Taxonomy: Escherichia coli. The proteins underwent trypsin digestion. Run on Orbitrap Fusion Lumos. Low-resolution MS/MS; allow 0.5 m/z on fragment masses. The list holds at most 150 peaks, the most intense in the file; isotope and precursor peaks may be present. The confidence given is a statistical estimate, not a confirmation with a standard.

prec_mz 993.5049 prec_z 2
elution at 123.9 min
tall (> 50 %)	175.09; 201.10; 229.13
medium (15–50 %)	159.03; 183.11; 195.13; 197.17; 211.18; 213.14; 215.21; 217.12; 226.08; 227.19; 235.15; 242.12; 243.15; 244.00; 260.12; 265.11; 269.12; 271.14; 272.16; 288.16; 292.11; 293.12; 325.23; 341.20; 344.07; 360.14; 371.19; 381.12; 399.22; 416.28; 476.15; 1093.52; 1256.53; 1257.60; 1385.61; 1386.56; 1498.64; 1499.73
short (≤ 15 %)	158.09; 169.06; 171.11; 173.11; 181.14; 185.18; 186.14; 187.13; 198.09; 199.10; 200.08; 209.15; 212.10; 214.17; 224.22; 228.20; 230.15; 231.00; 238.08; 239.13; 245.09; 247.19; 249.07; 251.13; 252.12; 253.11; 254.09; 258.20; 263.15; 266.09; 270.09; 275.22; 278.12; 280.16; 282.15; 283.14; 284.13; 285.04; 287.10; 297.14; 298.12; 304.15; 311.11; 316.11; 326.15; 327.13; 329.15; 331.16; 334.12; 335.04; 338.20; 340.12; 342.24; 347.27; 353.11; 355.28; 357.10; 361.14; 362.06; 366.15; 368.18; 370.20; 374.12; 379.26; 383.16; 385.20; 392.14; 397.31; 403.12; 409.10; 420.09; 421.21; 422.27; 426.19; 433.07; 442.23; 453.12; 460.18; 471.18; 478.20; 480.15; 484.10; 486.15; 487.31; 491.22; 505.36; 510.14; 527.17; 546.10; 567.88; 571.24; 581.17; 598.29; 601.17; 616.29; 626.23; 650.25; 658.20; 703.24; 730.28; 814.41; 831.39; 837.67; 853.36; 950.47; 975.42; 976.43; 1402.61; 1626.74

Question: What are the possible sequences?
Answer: DLMKIEYVYQSAEQLR (0.99)

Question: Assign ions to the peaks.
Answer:
201.10,a2
175.09,y1
229.13,b2
1385.61,y11
1498.64,y12
1256.53,y10
1093.52,y9
1386.56,y11 13C
416.28,y3
399.22,y3-NH3
1257.60,y10 13C
1499.73,y12 13C
288.16,y2
271.14,y2-NH3
360.14,b3
158.09,y1-NH3
703.24,y6
460.18,a4
831.39,y7
616.29,y5
730.28,b6
976.43,y8-H2O
814.41,y7-NH3 or y13²⁺
471.18,b4-NH3
598.29,y5-H2O
975.42,b8-NH3
1626.74,y13

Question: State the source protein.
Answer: Glucose-1-phosphatase (agp, P19926), residues 355 to 370.

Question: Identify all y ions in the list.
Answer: y1, y2, y3, y5, y6, y7, y9, y10, y11, y12 and y13.

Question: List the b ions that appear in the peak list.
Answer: b2, b3 and b6.

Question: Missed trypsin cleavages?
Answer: Cleavage was missed after K4, for a total of 1.